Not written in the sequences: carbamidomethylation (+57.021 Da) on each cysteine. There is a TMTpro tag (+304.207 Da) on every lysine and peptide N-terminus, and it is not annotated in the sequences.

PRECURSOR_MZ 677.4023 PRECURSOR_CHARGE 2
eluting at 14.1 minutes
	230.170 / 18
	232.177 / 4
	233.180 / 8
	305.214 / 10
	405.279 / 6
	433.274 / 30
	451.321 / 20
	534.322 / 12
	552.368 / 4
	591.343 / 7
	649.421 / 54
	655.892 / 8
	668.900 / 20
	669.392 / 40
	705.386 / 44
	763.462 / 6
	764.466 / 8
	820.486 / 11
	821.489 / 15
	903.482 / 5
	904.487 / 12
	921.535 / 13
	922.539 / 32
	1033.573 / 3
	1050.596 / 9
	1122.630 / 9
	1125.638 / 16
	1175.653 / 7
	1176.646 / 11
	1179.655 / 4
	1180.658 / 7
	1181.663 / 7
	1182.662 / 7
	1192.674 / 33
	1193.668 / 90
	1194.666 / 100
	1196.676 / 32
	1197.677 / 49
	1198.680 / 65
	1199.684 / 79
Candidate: QTGNPTK
Certainty: 0.99
Other contenders: -
PTMs: only the fixed ones
Formula: C46[13C]14H102N12[15N]4O18
Calculated mass: 1352.7909 Da
Precursor error: -0.6 ppm
Intensity explained: 24%
From protein: Prenylcysteine oxidase 1 (Pcyox1, Q9CQF9)
Position in protein: 285-291
Order taken from the database: none
Peak labels: 305.214 [whole tag], 405.279 [a1], 433.274 [b1], 451.321 [y1], 534.322 [b2], 552.368 [y2], 591.343 [b3], 649.421 [y3], 705.386 [b4], 763.462 [y4], 820.486 [y5], 903.482 [b6], 921.535 [y6]

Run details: Species of origin: Mus musculus. Streptavidin bead enrichment of biotinylated proteins, on-bead trypsin digestion, TMTpro labelling, pooling, high-pH reversed-phase fractionation (6 or 12 fractions); nanoLC on Accucore C18 with FAIMS on Orbitrap Exploris 480 or Ascend, HCD MS2. Recorded for this sample: extract: streptavidin-enriched biotinylated proteins; fraction: fraction 6. Proteins were subjected to digestion with trypsin. Fragmented by HCD.